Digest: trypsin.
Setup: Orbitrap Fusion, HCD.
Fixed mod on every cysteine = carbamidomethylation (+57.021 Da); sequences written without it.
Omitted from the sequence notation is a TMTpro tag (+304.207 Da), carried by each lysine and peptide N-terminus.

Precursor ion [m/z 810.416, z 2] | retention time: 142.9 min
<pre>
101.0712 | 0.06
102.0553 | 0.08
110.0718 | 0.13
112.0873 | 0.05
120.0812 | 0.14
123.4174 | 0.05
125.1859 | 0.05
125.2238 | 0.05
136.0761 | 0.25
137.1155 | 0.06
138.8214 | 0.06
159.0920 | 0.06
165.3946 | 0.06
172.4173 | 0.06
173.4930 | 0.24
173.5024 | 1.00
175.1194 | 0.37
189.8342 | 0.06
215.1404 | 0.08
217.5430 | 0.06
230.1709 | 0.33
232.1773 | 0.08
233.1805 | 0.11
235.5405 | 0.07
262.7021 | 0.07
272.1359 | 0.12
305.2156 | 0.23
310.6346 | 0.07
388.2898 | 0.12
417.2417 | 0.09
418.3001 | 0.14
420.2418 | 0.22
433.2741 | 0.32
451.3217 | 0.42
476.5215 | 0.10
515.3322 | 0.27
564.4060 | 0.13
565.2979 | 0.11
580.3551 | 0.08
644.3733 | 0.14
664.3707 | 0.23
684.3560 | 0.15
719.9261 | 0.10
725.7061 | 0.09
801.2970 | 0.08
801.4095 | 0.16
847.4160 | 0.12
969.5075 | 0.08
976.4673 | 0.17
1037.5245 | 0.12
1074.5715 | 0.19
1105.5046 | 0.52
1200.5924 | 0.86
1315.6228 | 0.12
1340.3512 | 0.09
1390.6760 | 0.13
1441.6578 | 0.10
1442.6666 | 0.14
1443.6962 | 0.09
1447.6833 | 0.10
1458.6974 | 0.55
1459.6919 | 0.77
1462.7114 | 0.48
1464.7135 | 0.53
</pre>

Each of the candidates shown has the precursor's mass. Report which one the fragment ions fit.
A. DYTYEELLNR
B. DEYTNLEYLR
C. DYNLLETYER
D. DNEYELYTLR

DYTYEELLNR, option A. Matched ions (b and y): 10 for A, 3 for B, 4 for C and 3 for D.

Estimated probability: 99%
Ions assigned: y1 +R at 175.1194, y4 +LLN at 515.3322, y5 +E at 644.3733, y8 +TYE at 1037.5245, y9 +Y at 1200.5924, b1 +D at 420.2418, b3 +YT at 684.3560, b4 +Y at 847.4160, b5 +E at 976.4673, b6 +E at 1105.5046, y2-NH3 at 272.1359, b2-H2O at 565.2979, parent-H2O++ at 801.4095, imm(E) at 102.0553, imm(R-NH3) at 112.0873, imm(Y) at 136.0761, tag ion at 305.2156